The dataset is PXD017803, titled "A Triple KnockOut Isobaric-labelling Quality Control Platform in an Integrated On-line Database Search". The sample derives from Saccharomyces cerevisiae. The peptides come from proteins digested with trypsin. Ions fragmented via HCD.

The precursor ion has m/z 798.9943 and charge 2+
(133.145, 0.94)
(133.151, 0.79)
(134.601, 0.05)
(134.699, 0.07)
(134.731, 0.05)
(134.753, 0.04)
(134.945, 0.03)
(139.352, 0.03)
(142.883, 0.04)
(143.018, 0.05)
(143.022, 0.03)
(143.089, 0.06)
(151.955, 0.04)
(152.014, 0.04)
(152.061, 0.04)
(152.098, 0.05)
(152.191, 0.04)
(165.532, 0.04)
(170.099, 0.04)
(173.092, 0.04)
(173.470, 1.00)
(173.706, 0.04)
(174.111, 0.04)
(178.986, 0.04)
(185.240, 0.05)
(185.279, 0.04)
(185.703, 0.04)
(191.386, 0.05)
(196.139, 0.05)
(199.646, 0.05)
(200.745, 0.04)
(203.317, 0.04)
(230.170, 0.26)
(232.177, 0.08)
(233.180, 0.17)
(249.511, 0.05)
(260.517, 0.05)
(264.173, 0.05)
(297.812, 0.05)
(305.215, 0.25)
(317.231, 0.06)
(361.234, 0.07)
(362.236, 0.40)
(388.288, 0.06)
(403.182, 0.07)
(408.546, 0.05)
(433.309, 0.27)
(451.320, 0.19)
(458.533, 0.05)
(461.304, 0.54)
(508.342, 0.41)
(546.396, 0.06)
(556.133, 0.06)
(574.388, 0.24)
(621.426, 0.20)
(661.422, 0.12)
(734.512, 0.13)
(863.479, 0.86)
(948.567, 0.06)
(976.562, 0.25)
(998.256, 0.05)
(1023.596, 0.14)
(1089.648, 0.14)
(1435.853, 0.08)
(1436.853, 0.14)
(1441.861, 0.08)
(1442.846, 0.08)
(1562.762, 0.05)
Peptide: [iTRAQ8plex]-GVISSDILGK[iTRAQ8plex] (99%)
Chemical formula: C57[13C]14H125N17[15N]2O21 | Calculated mass: 1595.9708 Da | Precursor mass error: +2.0 ppm | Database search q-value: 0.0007 | From protein: Translation initiation factor eIF2B subunit epsilon (GCD6, P32501) | Position in protein: 262-271 | Organism: Saccharomyces cerevisiae | Precursor neutral mass: 1595.974 Da | Stretches of unproven order: S5-D6
Ions assigned: 305.215 intact tag | 362.236 b1 | 403.182 int(ISSD) | 433.309 a2 | 451.320 y1 | 461.304 b2 | 508.342 y2 | 546.396 a3 | 574.388 b3 | 621.426 y3 | 661.422 b4 | 734.512 y4 | 863.479 b6 | 948.567 a7 | 976.562 b7 | 1023.596 y7 | 1089.648 b8